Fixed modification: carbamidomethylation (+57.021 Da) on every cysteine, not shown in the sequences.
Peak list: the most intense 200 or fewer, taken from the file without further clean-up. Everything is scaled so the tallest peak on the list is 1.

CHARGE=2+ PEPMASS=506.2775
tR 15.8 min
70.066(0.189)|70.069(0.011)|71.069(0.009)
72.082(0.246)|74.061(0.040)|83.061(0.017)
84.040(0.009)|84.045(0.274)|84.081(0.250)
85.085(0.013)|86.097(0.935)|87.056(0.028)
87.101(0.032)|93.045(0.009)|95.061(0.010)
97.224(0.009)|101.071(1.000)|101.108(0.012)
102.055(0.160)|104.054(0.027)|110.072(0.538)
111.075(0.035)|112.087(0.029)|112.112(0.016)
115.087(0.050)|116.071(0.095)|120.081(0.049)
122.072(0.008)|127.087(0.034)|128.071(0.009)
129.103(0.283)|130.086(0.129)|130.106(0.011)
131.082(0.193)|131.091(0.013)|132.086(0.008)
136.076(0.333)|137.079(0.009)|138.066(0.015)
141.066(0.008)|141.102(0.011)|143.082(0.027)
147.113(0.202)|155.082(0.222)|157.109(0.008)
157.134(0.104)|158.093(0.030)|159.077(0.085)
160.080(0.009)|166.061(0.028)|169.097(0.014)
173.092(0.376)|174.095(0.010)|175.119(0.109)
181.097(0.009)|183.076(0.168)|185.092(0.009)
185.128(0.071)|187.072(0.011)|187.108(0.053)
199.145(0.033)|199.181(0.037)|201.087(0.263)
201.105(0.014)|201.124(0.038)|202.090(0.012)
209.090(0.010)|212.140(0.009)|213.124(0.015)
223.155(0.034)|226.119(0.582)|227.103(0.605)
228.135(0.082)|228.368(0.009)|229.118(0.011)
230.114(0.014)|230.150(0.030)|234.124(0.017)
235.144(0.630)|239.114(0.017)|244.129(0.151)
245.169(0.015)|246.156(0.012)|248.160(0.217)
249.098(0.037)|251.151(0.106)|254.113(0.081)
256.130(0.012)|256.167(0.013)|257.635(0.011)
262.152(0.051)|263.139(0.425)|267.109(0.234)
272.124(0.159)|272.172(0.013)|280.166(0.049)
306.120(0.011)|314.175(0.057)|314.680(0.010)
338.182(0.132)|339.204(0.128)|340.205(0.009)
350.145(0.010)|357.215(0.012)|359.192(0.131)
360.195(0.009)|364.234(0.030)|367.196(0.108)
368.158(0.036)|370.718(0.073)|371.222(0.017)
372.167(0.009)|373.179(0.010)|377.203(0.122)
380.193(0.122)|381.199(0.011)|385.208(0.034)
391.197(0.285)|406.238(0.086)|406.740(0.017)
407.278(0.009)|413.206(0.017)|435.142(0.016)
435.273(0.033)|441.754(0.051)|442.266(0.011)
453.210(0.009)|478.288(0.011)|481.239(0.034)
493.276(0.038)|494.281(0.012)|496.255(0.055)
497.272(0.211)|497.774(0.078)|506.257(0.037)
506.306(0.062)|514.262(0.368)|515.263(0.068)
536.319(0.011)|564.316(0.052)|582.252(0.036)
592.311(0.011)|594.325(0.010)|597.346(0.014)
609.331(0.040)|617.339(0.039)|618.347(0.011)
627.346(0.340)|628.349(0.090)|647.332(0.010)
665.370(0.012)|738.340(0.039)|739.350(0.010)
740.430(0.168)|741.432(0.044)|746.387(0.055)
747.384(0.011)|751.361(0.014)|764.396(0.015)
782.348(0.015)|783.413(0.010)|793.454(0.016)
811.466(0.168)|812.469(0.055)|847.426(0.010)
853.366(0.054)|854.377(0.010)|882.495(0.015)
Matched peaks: 147.11 is y1 | 248.16 is y2 | 377.20 is y3 | 514.26 is y4 | 257.64 is y4++ | 627.35 is y5 | 314.18 is y5++ | 740.43 is y6 | 370.72 is y6++ | 811.47 is y7 | 406.24 is y7++ | 441.75 is y8++ | 201.09 is b2 | 272.12 is b3 | 385.21 is b4 | 764.40 is b7 | 129.10 is y1-H2O | 130.09 is y1-NH3 | 230.15 is y2-H2O | 359.19 is y3-H2O | 496.26 is y4-H2O | 609.33 is y5-H2O | 793.45 is y7-H2O | 183.08 is b2-H2O | 254.11 is b3-H2O | 367.20 is b4-H2O | 617.34 is b6-H2O | 746.39 is b7-H2O | 847.43 is b8-H2O | 102.06 is a1 | 173.09 is a2 | 244.13 is a3 | 357.22 is a4 | 497.27 is parent-H2O++ | 115.09 is AA-CO internal | 143.08 is AA internal | 157.13 is AL-CO internal | 185.13 is AL internal | 223.16 is LH-CO internal | 239.11 is HE-CO internal | 249.10 is HE-H2O internal | 251.15 is LH internal | 256.17 is AAL internal | 267.11 is HE internal | 350.15 is HET-H2O internal | 364.23 is LLH internal | 368.16 is HET internal | 380.19 is LHE internal | 435.27 is ALLH internal | 481.24 is LHET internal | 493.28 is LLHE internal | 74.06 is immonium T | 84.05 is immonium E-H2O | 84.08 is immonium K-NH3 | 86.10 is immonium L/I | 101.11 is immonium K | 110.07 is immonium H | 85.09 is immonium K-NH3 13C | 87.10 is immonium L/I 13C | 111.08 is immonium H 13C | 130.11 is y1-H2O 13C | 131.09 is y1-NH3 13C | 174.10 is a2 13C | 202.09 is b2 13C | 360.20 is y3-H2O 13C | 371.22 is y6++ 13C | 381.20 is LHE internal 13C | 406.74 is y7++ 13C | 494.28 is LLHE internal 13C | 497.77 is parent-H2O++ 13C | 515.26 is y4 13C | 618.35 is b6-H2O 13C | 628.35 is y5 13C | 741.43 is y6 13C | 747.38 is b7-H2O 13C | 812.47 is y7 13C
Assignment: EAALLHETK, probability 0.99
Precursor error: +0.8 ppm
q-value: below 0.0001
Source protein: Adventurous gliding motility protein AgmK (agmK, Q1D2V1)
Position in protein: 954-962
Protein's organism: Myxococcus xanthus
Order taken from the database: none

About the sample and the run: In terms of species, the sample is from Myxococcus xanthus DK 1622. Sample details: strain: DK1622 derivative. enzyme=trypsin. Which instrument? Q Exactive.